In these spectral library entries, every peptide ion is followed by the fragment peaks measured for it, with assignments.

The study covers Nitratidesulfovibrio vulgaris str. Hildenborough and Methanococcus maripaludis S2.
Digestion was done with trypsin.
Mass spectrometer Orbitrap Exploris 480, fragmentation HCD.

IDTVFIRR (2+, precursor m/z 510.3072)
Masse 104.053 Int. 7
Masse 110.072 Int. 14
Masse 117.067 Int. 5
Masse 120.081 Int. 6 "imm. F"
Masse 129.103 Int. 15
Masse 136.076 Int. 11
Masse 143.119 Int. 6
Masse 147.114 Int. 6
Masse 169.098 Int. 8
Masse 169.134 Int. 6
Masse 173.130 Int. 5
Masse 175.120 Int. 25 "y1"
Masse 187.145 Int. 8
Masse 201.124 Int. 8 "a2"
Masse 229.119 Int. 10 "b2"
Masse 267.117 Int. 10
Masse 282.183 Int. 9
Masse 322.189 Int. 6
Masse 330.167 Int. 7 "b3"
Masse 353.220 Int. 6
Masse 374.238 Int. 5
Masse 396.250 Int. 100 "y6++"
Masse 420.222 Int. 7
Masse 453.209 Int. 5
Masse 453.764 Int. 9 "y7++"
Masse 496.271 Int. 6
Masse 501.299 Int. 10 "precursor-H2O++"
Masse 567.288 Int. 7
Masse 574.350 Int. 16 "y4-NH3"
Masse 591.375 Int. 10 "y4"
Masse 673.415 Int. 5 "y5-NH3"
Masse 693.345 Int. 5
Masse 726.343 Int. 16
Masse 755.407 Int. 5
Masse 774.467 Int. 8 "y6-NH3"
Masse 805.379 Int. 11
Masse 845.498 Int. 7 "b7"
Masse 863.505 Int. 6
Masse 889.500 Int. 13 "y7-NH3"
Masse 906.519 Int. 7 "y7"
Posterior probability: 99%

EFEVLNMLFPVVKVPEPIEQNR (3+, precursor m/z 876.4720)
Masse 102.055 Int. 10 "a1"
Masse 120.081 Int. 9 "imm. F"
Masse 129.103 Int. 20
Masse 197.129 Int. 6 "internal-PV"
Masse 228.170 Int. 6 "internal-VK"
Masse 229.118 Int. 6 "internal-EV"
Masse 231.113 Int. 14
Masse 249.124 Int. 25 "a2"
Masse 259.108 Int. 16 "b2-H2O"
Masse 277.119 Int. 17 "b2"
Masse 296.198 Int. 7 "internal-PVV"
Masse 359.175 Int. 14 "internal-LNM"
Masse 388.151 Int. 25 "b3-H2O"
Masse 406.162 Int. 29 "b3"
Masse 424.293 Int. 12 "internal-PVVK"
Masse 459.225 Int. 7
Masse 487.220 Int. 14 "b4-H2O"
Masse 491.751 Int. 7 "y8++"
Masse 505.230 Int. 9 "b4"
Masse 506.242 Int. 7 "internal-NMLF"
Masse 523.362 Int. 12 "internal-PVVKV"
Masse 600.306 Int. 5 "b5-H2O"
Masse 670.434 Int. 6
Masse 752.930 Int. 27 "y13++"
Masse 756.402 Int. 21 "y6"
Masse 826.466 Int. 15 "y14++"
Masse 845.388 Int. 8 "b7-H2O"
Masse 883.006 Int. 11 "y15++"
Masse 948.525 Int. 12 "y16++"
Masse 982.498 Int. 100 "y8"
Masse 1005.552 Int. 26 "y17++"
Masse 1062.097 Int. 25 "y18++"
Masse 1063.081 Int. 17
Masse 1081.567 Int. 22 "y9"
Masse 1111.632 Int. 9 "y19++"
Masse 1176.150 Int. 7 "y20++"
Masse 1176.645 Int. 11 "y20++ iso1"
Masse 1209.662 Int. 15 "y10"
Masse 1308.734 Int. 7 "y11"
Masse 1504.855 Int. 21 "y13"
Posterior probability: 99%

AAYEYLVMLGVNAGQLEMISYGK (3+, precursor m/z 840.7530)
Masse 104.053 Int. 35 "imm. M"
Masse 115.087 Int. 17 "a2"
Masse 120.081 Int. 23
Masse 129.103 Int. 40 "y1-H2O"
Masse 136.076 Int. 61 "imm. Y"
Masse 203.122 Int. 100 "internal-VM-CO"
Masse 204.137 Int. 30 "y2"
Masse 217.138 Int. 26 "internal-ML-CO"
Masse 231.117 Int. 88 "internal-VM"
Masse 245.132 Int. 20 "internal-ML"
Masse 293.114 Int. 27 "internal-YE"
Masse 306.146 Int. 22 "b3"
Masse 344.202 Int. 53 "internal-LVM"
Masse 367.199 Int. 28 "y3"
Masse 435.189 Int. 27 "b4"
Masse 454.232 Int. 85 "y4"
Masse 475.242 Int. 17
Masse 567.314 Int. 24 "y5"
Masse 598.250 Int. 23 "b5"
Masse 607.348 Int. 63
Masse 698.356 Int. 36 "y6"
Masse 711.337 Int. 37 "b6"
Masse 738.396 Int. 27
Masse 739.389 Int. 17
Masse 810.402 Int. 39 "b7"
Masse 827.402 Int. 57 "y7"
Masse 940.484 Int. 52 "y8"
Masse 941.470 Int. 48
Masse 966.512 Int. 21
Masse 967.019 Int. 29
Masse 1023.557 Int. 43
Masse 1068.540 Int. 19 "y9"
Masse 1089.089 Int. 35
Masse 1125.564 Int. 70 "y10"
Masse 1145.628 Int. 41
Masse 1194.633 Int. 29
Masse 1196.614 Int. 34 "y11"
Masse 1310.646 Int. 41 "y12"
Masse 1311.630 Int. 19
Masse 1381.737 Int. 18
Posterior probability: 90%

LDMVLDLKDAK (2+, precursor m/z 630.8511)
Masse 104.053 Int. 39 "imm. M"
Masse 120.081 Int. 4
Masse 129.103 Int. 20 "y1-H2O"
Masse 130.087 Int. 3 "y1-NH3"
Masse 147.113 Int. 10 "y1"
Masse 183.114 Int. 4
Masse 201.124 Int. 14 "a2"
Masse 203.122 Int. 16 "internal-MV-CO"
Masse 218.151 Int. 33 "y2"
Masse 229.119 Int. 41 "b2"
Masse 231.118 Int. 8 "internal-MV"
Masse 247.075 Int. 7 "internal-DM"
Masse 328.188 Int. 4 "internal-VLD"
Masse 332.164 Int. 4 "a3"
Masse 333.176 Int. 10 "y3"
Masse 346.144 Int. 7 "internal-DMV"
Masse 360.160 Int. 46 "b3"
Masse 413.224 Int. 3
Masse 431.234 Int. 13 "a4"
Masse 451.271 Int. 8 "y8++"
Masse 459.229 Int. 17 "b4"
Masse 461.276 Int. 10 "y4"
Masse 472.244 Int. 5 "internal-DLKD"
Masse 516.794 Int. 22 "y9++"
Masse 572.316 Int. 4 "b5"
Masse 574.353 Int. 18 "y5"
Masse 574.812 Int. 6
Masse 585.326 Int. 7
Masse 656.359 Int. 10
Masse 687.338 Int. 5 "b6"
Masse 689.386 Int. 44 "y6"
Masse 705.875 Int. 6
Masse 784.461 Int. 5 "y7-H2O"
Masse 802.471 Int. 100 "y7"
Masse 815.436 Int. 8
Masse 901.540 Int. 46 "y8"
Masse 930.469 Int. 4
Masse 1032.582 Int. 29 "y9"
Masse 1043.552 Int. 16 "b9"
Masse 1147.607 Int. 19 "y10"
Posterior probability: 99%

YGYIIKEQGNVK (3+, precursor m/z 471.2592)
Masse 104.053 Int. 14
Masse 110.072 Int. 11
Masse 120.081 Int. 13
Masse 129.103 Int. 58 "y1-H2O"
Masse 130.087 Int. 12 "y1-NH3"
Masse 136.076 Int. 100 "imm. Y"
Masse 147.113 Int. 23 "y1"
Masse 175.088 Int. 11
Masse 175.119 Int. 14
Masse 185.165 Int. 26
Masse 193.097 Int. 14 "a2"
Masse 199.180 Int. 9
Masse 213.160 Int. 12
Masse 215.139 Int. 12
Masse 221.092 Int. 12 "b2"
Masse 243.135 Int. 9
Masse 246.182 Int. 18 "y2"
Masse 272.172 Int. 34
Masse 326.171 Int. 9
Masse 334.176 Int. 9 "internal-GYI"
Masse 407.160 Int. 12
Masse 417.219 Int. 17
Masse 458.268 Int. 14 "y8++"
Masse 462.213 Int. 9
Masse 462.694 Int. 25
Masse 531.296 Int. 14
Masse 533.291 Int. 10
Masse 550.811 Int. 11
Masse 580.285 Int. 20
Masse 616.384 Int. 11
Masse 624.855 Int. 19 "y11++"
Masse 674.344 Int. 16 "y6"
Masse 701.358 Int. 17
Masse 711.326 Int. 17
Masse 729.465 Int. 19
Masse 730.427 Int. 21
Masse 774.471 Int. 14
Masse 802.444 Int. 20 "y7"
Masse 845.510 Int. 11
Masse 915.530 Int. 11 "y8"
Posterior probability: 99%